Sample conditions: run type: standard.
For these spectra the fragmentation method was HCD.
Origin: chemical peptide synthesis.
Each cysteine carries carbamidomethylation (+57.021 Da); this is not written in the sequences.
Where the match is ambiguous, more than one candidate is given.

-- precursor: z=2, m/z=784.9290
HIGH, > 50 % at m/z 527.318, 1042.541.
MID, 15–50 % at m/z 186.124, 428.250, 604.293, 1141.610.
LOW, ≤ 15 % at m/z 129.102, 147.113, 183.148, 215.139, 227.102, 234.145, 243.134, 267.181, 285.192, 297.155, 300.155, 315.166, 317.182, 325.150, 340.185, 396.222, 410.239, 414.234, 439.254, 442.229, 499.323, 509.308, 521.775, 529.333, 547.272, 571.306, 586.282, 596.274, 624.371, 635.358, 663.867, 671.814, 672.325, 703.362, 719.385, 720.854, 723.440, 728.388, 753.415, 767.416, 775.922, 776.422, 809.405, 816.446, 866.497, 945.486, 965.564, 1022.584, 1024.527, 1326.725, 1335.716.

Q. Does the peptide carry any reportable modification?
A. None to report.

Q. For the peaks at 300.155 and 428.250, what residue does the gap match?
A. The spacing of 128.095 matches lysine (K), whose residue mass is 128.095.

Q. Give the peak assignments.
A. 129.102 y1-H2O; 147.113 y1; 186.124 int GK; 215.139 a2; 227.102 int PE; 234.145 y2; 243.134 b2; 285.192 int GKV; 297.155 int EGK-H2O; 300.155 b3; 315.166 int EGK; 340.185 int PEL; 410.239 b4-H2O; 414.234 int EGKV; 428.250 b4; 439.254 int VPEL; 499.323 a5; 509.308 b5-H2O; 521.775 y10++; 527.318 b5; 547.272 y5; 571.306 y11++; 586.282 y6-H2O; 604.293 y6; 624.371 b6; 635.358 y12++; 663.867 y13++; 703.362 y7; 719.385 y14-H2O++; 728.388 y14++; 753.415 b7; 775.922 prec-H2O++; 776.422 prec-NH3++; 816.446 y8; 866.497 b8; 945.486 y9; 965.564 b9; 1022.584 b10; 1024.527 y10-H2O; 1042.541 y10; 1141.610 y11; 1326.725 y13; 1335.716 b13

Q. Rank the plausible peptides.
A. LEGKVPELVGPSESK, very strong, 99%

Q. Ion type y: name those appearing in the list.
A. y1, y2, y5, y6, y7, y8, y9, y10, y11, y12, y13 and y14.

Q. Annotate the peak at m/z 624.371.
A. m/z 624.371 is assigned as b6, that is, the first 6 residues (LEGKVP), charge 1+.